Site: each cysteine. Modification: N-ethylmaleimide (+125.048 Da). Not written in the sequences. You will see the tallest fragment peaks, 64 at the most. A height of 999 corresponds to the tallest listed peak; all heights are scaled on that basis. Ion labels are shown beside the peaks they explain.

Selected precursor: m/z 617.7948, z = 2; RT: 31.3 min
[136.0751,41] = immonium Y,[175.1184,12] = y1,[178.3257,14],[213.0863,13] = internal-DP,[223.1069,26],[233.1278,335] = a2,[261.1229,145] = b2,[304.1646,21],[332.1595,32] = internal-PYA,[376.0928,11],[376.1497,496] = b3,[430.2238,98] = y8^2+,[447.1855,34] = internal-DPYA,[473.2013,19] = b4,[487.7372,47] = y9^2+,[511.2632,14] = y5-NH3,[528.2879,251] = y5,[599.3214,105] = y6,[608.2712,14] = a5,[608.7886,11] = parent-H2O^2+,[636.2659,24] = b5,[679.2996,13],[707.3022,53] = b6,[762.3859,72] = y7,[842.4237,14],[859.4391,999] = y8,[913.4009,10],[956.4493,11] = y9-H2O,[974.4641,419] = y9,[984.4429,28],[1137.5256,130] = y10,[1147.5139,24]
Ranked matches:
- PYDPYAPAGQR, probability 99%
Modifications: none; Chemical formula: C56H79N15O17; Theoretical neutral mass: 1233.5778 Da; Intensity explained: 95%; Bond coverage: 7 of 10; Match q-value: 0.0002; Observed mass: 1233.575 Da; Stretches of unproven order: P7-Q10

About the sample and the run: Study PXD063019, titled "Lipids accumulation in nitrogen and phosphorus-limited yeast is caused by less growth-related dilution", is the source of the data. Species listed for the study: Yarrowia lipolytica and Rhodotorula toruloides. Recorded for this sample: strain: IFO0880; material: cells; method: label-free data-dependent acquisition, Orbitrap Fusion Lumos. The proteins underwent trypsin digestion. Fragmented by HCD.